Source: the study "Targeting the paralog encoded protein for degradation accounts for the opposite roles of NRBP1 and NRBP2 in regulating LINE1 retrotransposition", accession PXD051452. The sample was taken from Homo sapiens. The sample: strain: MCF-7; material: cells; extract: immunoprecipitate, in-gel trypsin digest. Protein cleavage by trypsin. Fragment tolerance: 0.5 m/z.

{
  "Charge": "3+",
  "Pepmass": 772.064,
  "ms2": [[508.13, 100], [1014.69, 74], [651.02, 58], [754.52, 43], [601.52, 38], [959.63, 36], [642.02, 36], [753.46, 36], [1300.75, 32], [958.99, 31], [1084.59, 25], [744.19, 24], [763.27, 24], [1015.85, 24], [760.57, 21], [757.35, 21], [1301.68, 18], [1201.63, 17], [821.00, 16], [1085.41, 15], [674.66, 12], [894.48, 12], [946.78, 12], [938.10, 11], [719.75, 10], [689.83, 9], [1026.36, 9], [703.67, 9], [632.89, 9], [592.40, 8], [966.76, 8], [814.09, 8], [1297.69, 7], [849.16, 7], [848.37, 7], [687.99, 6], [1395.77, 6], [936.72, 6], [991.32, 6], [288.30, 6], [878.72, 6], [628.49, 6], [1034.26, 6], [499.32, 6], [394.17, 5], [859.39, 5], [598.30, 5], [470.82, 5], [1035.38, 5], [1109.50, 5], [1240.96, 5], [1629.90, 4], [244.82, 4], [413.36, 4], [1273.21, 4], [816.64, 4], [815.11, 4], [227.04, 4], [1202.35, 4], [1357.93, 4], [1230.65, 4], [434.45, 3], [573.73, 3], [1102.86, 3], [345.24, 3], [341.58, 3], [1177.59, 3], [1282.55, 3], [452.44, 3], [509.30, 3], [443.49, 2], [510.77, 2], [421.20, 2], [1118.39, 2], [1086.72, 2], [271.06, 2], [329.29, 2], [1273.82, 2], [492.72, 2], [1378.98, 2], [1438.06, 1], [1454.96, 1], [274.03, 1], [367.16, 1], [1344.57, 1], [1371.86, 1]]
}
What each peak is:
mz,ion
345.24,y3+
674.66,y6+
1014.69,y10+
508.13,y10++
878.72,y17++
1086.72,b11+
1201.63,b12+
601.52,b12++
1300.75,b13+
651.02,b13++
821.00,b17++
1084.59,b22++
632.89,y19-H2O+++
592.40,b12-H2O++
642.02,b13-H2O++
1026.36,b21-H2O++
1015.85,y10+ isotope
1301.68,b13+ isotope
Proposed peptides:
  VTTVASHTSDSDVPSGVTEVVVK (0.85)
Modifications: none | Calculated mass: 2313.1700 Da | Explained intensity: 48% | Bonds covered: 7 of 22 | Measured neutral mass: 2313.170 Da